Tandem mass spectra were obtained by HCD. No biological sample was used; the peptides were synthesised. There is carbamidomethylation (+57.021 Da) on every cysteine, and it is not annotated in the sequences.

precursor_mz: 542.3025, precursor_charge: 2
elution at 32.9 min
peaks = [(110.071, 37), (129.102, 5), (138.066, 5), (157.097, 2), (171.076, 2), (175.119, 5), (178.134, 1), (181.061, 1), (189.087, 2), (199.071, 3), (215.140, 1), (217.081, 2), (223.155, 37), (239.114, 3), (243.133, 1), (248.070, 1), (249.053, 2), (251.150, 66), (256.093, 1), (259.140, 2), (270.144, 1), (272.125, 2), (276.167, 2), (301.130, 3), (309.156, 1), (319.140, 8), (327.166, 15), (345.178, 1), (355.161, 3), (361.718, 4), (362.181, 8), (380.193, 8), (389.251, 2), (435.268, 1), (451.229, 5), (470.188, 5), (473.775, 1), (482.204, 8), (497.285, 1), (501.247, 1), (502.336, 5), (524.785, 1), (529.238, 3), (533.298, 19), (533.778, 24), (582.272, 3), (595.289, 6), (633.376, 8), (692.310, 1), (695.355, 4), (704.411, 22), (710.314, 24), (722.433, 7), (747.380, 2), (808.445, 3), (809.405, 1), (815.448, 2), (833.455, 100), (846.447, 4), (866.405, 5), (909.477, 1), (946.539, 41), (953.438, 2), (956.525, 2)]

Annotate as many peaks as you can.
  175.12 y1
  276.17 y2
  389.25 y3
  502.34 y4
  633.38 y5
  704.41 y6
  833.46 y7
  946.54 y8
  473.78 y8 2+
  251.15 b2
  380.19 b3
  451.23 b4
  582.27 b5
  695.36 b6
  808.45 b7
  259.14 y2-NH3
  815.45 y7-H2O
  362.18 b3-H2O
  223.16 a2
  533.30 prec-H2O 2+
  215.14 int. IT
  243.13 int. LE
  110.07 imm. H

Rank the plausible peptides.
HLEAMLITR (prob. 99%)